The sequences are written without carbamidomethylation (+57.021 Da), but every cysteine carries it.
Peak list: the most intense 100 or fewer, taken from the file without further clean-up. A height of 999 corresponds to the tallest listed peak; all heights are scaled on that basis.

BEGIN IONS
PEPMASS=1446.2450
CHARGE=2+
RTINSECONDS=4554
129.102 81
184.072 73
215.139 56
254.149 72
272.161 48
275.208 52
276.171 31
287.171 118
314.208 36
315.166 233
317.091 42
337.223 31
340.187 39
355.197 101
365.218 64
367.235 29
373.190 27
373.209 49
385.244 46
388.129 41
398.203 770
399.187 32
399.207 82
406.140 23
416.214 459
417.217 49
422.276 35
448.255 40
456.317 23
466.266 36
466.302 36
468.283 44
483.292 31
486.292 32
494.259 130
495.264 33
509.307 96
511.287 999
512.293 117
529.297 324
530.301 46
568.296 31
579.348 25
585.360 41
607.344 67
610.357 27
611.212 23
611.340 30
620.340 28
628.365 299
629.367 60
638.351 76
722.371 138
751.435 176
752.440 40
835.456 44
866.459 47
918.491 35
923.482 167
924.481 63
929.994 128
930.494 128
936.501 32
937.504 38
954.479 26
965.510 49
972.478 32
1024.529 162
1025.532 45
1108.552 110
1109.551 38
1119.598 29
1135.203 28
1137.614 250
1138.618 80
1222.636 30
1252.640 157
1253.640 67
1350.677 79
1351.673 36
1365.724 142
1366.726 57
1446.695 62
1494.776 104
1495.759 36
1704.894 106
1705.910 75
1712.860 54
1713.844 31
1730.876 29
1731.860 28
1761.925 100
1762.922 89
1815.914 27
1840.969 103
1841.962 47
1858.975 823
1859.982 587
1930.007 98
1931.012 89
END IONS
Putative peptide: (carb)-TGLTLVCSSAPGPLELDLTGDLESFKK
How sure: confident
Modifications: carbamylation on the N-terminus
Molecular formula: C126H207N31O44S
Calculated monoisotopic mass: 2890.4634 Da
Intensity explained: 84%
From protein: Rho GDP-dissociation inhibitor 1 (ARHGDIA, P52565)
Neutral mass: 2890.475 Da
Interpreted peaks:
- 511.29: b5-H2O
- 1858.98: y17
- 398.20: b4-H2O
- 1859.98: y17 13C
- 416.21: b4
- 529.30: b5
- 628.37: b6
- 1137.61: y10
- 315.17: b3
- 751.44: y6
- 923.48: y8
- 1024.53: y9
- 1252.64: y11
- 1365.72: y12
- 494.26: internal PGPLE
- 929.99: y17++
- 930.49: y17++ 13C
- 287.17: a3
- 512.29: b5-H2O 13C
- 1704.89: y15
- 1494.78: y13
- 1840.97: y17-H2O
- 1761.93: y16
- 1930.01: y18
- 509.31: y4
- 1931.01: y18 13C
- 1762.92: y16 13C
- 399.21: b4-H2O 13C
- 129.10: y1-H2O
- 1138.62: y10 13C
- 638.35: y5
- 1705.91: y15 13C
- 184.07: b2-H2O
- 254.15: internal GLT-H2O
- 607.34: internal PGPLEL
- 1253.64: y11 13C
- 365.22: internal PGPL
- 924.48: y8 13C
- 629.37: b6 13C
- 1366.73: y12 13C
- 215.14: internal LT
- 275.21: y2
- 965.51: y18++
- 417.22: b4 13C
- 272.16: internal GLT
- 866.46: y7
- 1841.96: y17-H2O 13C
- 530.30: b5 13C
- 385.24: internal GLTL
- 1025.53: y9 13C
- 752.44: y6 13C
- 340.19: internal PLE
- 314.21: internal TLV
- 422.28: y3
- 495.26: internal PGPLE 13C
- 276.17: internal FK
- 568.30: internal PLELD
- 1119.60: y10-H2O
- 620.34: y5-H2O
- 610.36: b6-H2O
- 373.19: internal LVC
- 406.14: internal CSSA

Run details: Sample source (organism): Homo sapiens. Sample details: clinical group: histologically normal; time: adult; material: natural killer cells; extract: basic reversed-phase peptide fractionation; method: basic reversed-phase fractionation, LTQ Orbitrap Elite; fraction: 21. Tandem mass spectra were obtained by HCD.